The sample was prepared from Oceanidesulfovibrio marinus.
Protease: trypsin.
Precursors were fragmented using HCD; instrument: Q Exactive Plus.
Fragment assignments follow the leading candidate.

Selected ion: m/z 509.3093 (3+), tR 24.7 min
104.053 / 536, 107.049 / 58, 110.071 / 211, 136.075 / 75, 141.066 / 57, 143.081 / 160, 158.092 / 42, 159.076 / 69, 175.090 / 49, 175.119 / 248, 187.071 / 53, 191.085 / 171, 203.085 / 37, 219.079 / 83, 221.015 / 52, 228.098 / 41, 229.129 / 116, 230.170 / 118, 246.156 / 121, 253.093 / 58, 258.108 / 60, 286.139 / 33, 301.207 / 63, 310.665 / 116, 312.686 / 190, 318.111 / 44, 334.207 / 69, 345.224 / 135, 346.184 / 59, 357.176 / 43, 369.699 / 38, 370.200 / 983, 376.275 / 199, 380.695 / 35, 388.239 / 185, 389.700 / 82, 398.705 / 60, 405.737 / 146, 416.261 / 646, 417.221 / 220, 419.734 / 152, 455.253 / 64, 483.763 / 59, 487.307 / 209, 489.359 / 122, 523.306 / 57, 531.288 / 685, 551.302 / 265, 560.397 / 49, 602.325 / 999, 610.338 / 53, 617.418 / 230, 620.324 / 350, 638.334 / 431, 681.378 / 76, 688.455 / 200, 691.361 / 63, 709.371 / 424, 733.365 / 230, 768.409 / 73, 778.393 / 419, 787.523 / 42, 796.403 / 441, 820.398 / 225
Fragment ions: 376.275: y1, 489.359: y2, 560.397: y3, 617.418: y4, 688.455: y5, 787.523: y6, 388.239: b2, 487.307: b3, 312.686: b4++, 370.200: b5++, 419.734: b6++, 455.253: b7++, 483.763: b8++, 286.139: internal DVA, 110.071: H immonium, 230.170: cleaved tag
Top candidate: [+229.1629]-SAVHDVAGALK[+229.1629]
Reliability: 99%
Mods: a TMT 6/10/11-plex tag on the N-terminus and a TMT 6/10/11-plex tag on K11 | Elemental formula: C62[13C]8H118N16[15N]2O19 | Calculated mass: 1524.9030 Da | Error: +2.0 ppm | Intensity explained: 26% | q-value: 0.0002 | Source protein: Alanine--tRNA ligase (alaS, A0ABX6NMT4) | Precursor neutral mass: 1524.906 Da | Order not shown by the fragments: S1-A2
Likely also present: [+229.1629]-ASYSASMADAVAR/3 at m/z 510.26, with 175.119: y1, 246.156: y2, 345.224: y3, 416.261: y4, 531.288: y5, 551.302: b3, 602.325: y6, 638.334: b4, 709.371: b5, 733.365: y7, 796.403: b6, 820.398: y8